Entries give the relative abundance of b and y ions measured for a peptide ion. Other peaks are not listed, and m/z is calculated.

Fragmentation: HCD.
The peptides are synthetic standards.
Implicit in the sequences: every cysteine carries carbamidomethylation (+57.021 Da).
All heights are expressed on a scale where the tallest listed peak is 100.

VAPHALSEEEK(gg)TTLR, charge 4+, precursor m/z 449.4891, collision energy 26
171.113	28	b2
175.119	7	y1
203.116	2	b4^2+
238.634	2	b5^2+
288.203	5	y2
366.722	12	y5^2+
389.251	21	y3
403.214	1	b8^2+
405.224	3	b4
431.243	6	y6^2+
435.886	1	b11^3+
467.735	2	b9^2+
476.262	2	b5
490.298	57	y4
495.764	4	y7^2+
509.930	29	y12^3+
532.256	2	b10^2+
540.946	2	b14^3+
542.281	100	y13^3+
560.286	12	y8^2+
565.960	38	y14^3+
589.346	2	b6
603.802	13	y9^2+
660.344	5	y10^2+
695.862	9	y11^2+
732.436	9	y5
764.392	11	y12^2+
805.420	1	b8
861.479	5	y6
934.463	2	b9
990.521	2	y7
1206.596	1	y9

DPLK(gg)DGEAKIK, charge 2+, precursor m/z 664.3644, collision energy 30
147.113	25	y1
213.087	11	b2
260.197	20	y2
326.171	8	b3
388.292	5	y3
459.329	7	y4
501.783	9	y8^2+
534.770	3	b9^2+
558.325	13	y9^2+
568.309	16	b4
591.312	3	b10^2+
606.851	100	y10^2+
645.393	18	y6
683.336	7	b5
760.420	39	y7
869.400	3	b7
940.437	5	b8
1002.558	28	y8
1068.532	3	b9
1115.642	9	y9
1181.616	5	b10

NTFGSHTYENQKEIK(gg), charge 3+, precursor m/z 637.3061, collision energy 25
216.098	27	b2
261.156	21	y1
363.166	3	b3
374.240	5	y2
437.243	1	y6^2+
501.764	1	y7^2+
503.282	1	y3
519.220	1	b9^2+
633.820	1	y9^2+
644.279	1	b6
702.349	3	y10^2+
745.865	12	y11^2+
759.436	2	y5
768.839	9	b13^2+
774.376	36	y12^2+
825.381	19	b14^2+
847.910	100	y13^2+
873.479	5	y6
898.434	27	y14^2+
1002.521	3	y7
1037.432	2	b9
1165.585	3	y8
1266.632	1	y9

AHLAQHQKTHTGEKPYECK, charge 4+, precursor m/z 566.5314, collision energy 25
209.103	57	b2
307.143	15	y2
322.187	19	b3
329.675	7	b6^2+
348.655	11	y5^2+
393.704	10	b7^2+
523.274	30	b14^3+
535.928	10	y13^3+
609.980	6	b16^3+
647.979	41	y16^3+
652.994	22	b17^3+
675.311	6	y11^2+
685.674	100	y17^3+
696.302	33	y5
706.338	9	b18^3+
720.361	10	b13^2+
739.359	9	y12^2+
784.408	16	b14^2+
803.388	7	y13^2+

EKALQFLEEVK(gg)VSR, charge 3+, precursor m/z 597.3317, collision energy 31
175.119	28	y1
258.145	12	b2
262.151	39	y2
302.182	17	y4^2+
329.182	11	b3
351.716	39	y5^2+
361.219	59	y3
416.238	12	y6^2+
442.266	7	b4
480.759	13	y7^2+
537.301	6	y8^2+
544.785	5	b9^2+
570.325	17	b5
603.357	100	y4
610.835	7	y9^2+
674.865	9	y10^2+
702.426	69	y5
717.393	33	b6
766.925	16	y12^2+
830.477	9	b7
831.468	92	y6
959.520	23	b8
960.511	99	y7
1073.595	17	y8
1088.562	22	b9
1187.631	10	b10
1220.663	15	y9

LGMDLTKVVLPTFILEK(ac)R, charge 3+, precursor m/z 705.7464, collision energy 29
171.113	13	b2
175.119	8	y1
294.179	3	y4^2+
345.224	19	y2
380.207	2	b7^2+
417.180	10	b4
424.255	2	y6^2+
474.267	46	y3
479.276	3	b9^2+
523.306	53	y8^2+
530.264	3	b5
579.848	8	y9^2+
587.351	100	y4
631.312	8	b6
634.868	3	b12^2+
700.435	55	y5
759.407	9	b7
847.504	43	y6
858.475	29	b8
948.551	31	y7
957.544	53	b9
1001.574	4	y17^2+
1045.604	86	y8
1070.628	55	b10
1158.688	7	y9
1257.757	3	y10
1268.728	5	b12

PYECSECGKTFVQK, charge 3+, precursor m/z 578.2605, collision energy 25
147.113	13	y1
261.123	18	b2
275.171	6	y2
374.240	2	y3
390.166	11	b3
404.240	3	y7^2+
484.255	10	y8^2+
521.308	3	y4
548.776	2	y9^2+
550.197	5	b4
556.213	2	b9^2+
592.292	6	y10^2+
606.737	3	b10^2+
622.356	8	y5
637.229	3	b5
672.308	29	y11^2+
680.271	3	b11^2+
729.805	3	b12^2+
736.829	100	y12^2+
766.271	7	b6
793.834	7	b13^2+
807.472	4	y7
818.361	76	y13^2+
926.302	3	b7
967.503	5	y8

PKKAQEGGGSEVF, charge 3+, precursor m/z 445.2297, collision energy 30
166.086	100	y1
226.155	8	b2
265.155	7	y2
354.250	2	b3
425.287	2	b4
427.230	6	b9^2+
470.746	16	b10^2+
535.267	67	b11^2+
553.346	3	b5
584.801	20	b12^2+
682.388	6	b6
739.410	1	b7
796.431	2	b8
853.453	3	b9
940.485	4	b10
1069.527	13	b11

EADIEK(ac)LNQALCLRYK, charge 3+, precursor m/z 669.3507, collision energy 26
147.113	1	y1
201.087	5	b2
310.176	2	y2
316.114	7	b3
370.200	2	y5^2+
426.742	2	y6^2+
429.198	2	b4
462.260	2	y7^2+
466.277	2	y3
526.289	4	y8^2+
579.361	2	y4
583.311	25	y9^2+
639.853	37	y10^2+
724.906	54	y11^2+
739.392	7	y5
789.427	100	y12^2+
845.969	15	y13^2+
852.476	4	y6
903.483	30	y14^2+
923.513	5	y7
939.001	4	y15^2+
1051.572	2	y8
1165.615	4	y9
1278.699	2	y10

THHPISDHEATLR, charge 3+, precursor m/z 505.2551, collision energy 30
175.119	6	y1
239.114	71	b2
288.203	1	y2
363.698	14	y6^2+
376.173	32	b3
389.251	5	y3
394.688	2	b7^2+
421.212	3	y7^2+
460.288	20	y4
463.217	6	b8^2+
464.728	14	y8^2+
521.270	7	y9^2+
527.739	4	b9^2+
563.257	1	b10^2+
569.796	100	y10^2+
589.330	21	y5
638.326	55	y11^2+
726.389	10	y6
788.369	6	b7
841.416	3	y7
928.448	18	y8
1041.532	7	y9
1138.585	6	y10

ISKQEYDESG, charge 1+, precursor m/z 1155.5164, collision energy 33
201.123	8	b2
329.218	34	b3
457.277	100	b4
586.320	60	b5
749.383	37	b6
827.305	11	y7
864.410	34	b7
955.400	28	y8
993.452	23	b8
1042.432	19	y9

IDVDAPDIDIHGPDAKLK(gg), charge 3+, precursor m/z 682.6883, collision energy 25
229.118	26	b2
261.156	6	y1
328.187	6	b3
374.240	4	y2
443.214	9	b4
514.251	7	b5
546.812	4	y9^2+
573.372	5	y4
604.325	3	y10^2+
660.867	6	y11^2+
718.381	4	y12^2+
766.907	100	y13^2+
785.452	5	y6
802.426	41	y14^2+
842.473	12	y7
859.939	60	y15^2+
893.455	3	b17^2+
909.473	46	y16^2+
966.987	29	y17^2+
979.532	8	y8
1092.616	2	y9

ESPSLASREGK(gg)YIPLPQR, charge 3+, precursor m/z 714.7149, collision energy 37
175.119	12	y1
217.082	3	b2
305.687	2	y5^2+
400.230	24	y3
513.314	5	y4
593.341	5	y9^2+
610.367	100	y5
723.451	10	y6
735.912	3	y11^2+
779.428	15	y12^2+
814.947	39	y13^2+
871.489	21	y14^2+
886.515	10	y7
915.005	43	y15^2+
920.484	4	b16^2+
963.531	24	y16^2+
1014.485	1	b10
1185.674	3	y9
1314.716	3	y10

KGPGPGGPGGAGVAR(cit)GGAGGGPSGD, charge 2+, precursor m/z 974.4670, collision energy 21
186.124	5	b2
340.198	12	b4
375.151	56	y4
432.173	43	y5
489.194	30	y6
494.272	8	b6
546.215	79	y7
551.294	13	b7
617.253	17	y8
674.274	22	y9
705.368	7	b9
730.374	2	b19^2+
731.295	100	y10
758.884	6	b20^2+
762.389	9	b10
787.395	20	b21^2+
833.426	24	b11
835.922	6	b22^2+
879.438	69	b23^2+
881.909	18	y23^2+
888.381	34	y11
890.448	8	b12
907.948	59	b24^2+
959.418	51	y12
989.516	50	b13
1058.486	2	y13
1060.553	39	b14
1115.508	15	y14
1186.545	5	y15
1217.639	64	b15
1243.566	5	y16
1274.660	15	b16
1331.682	8	b17
1397.640	7	y18
1402.719	40	b18
1459.740	13	b19
1516.761	19	b20
1573.783	15	b21